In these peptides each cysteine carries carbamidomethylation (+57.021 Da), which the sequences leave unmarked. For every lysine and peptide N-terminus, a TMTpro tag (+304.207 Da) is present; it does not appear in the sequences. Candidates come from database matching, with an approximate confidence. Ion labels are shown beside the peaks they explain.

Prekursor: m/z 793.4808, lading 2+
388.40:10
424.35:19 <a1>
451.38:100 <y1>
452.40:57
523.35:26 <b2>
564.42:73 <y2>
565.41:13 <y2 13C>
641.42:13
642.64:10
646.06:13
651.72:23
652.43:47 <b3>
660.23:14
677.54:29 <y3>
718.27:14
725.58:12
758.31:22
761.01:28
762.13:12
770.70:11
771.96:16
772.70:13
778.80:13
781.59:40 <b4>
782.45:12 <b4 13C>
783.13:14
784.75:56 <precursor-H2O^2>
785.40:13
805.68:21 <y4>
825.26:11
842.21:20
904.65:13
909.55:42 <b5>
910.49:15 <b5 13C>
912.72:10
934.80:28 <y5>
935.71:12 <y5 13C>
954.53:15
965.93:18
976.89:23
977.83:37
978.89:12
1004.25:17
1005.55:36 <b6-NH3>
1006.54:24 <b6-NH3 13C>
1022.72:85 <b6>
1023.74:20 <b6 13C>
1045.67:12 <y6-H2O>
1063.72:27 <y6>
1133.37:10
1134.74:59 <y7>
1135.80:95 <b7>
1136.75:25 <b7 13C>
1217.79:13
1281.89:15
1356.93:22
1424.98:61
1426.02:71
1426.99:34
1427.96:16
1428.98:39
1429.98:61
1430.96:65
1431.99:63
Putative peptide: FAEEQLLK (confident)
Modifications: only the fixed ones
Formula: C61[13C]14H122N12[15N]4O20
Calculated monoisotopic mass: 1584.9372 Da
Matched intensity: 49%
Backbone bonds with an ion: 7 of 7
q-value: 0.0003
Species: Homo sapiens
Residues the ladder does not order: none

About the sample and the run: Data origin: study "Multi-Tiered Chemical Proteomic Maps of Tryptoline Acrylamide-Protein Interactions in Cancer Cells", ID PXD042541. The biological material was derived from Homo sapiens. Conditions of this sample: strain: Ramos; material: cells. The digestion used trypsin. The fragments were produced by CID. MS2 resolution: low (0.5 m/z tolerance).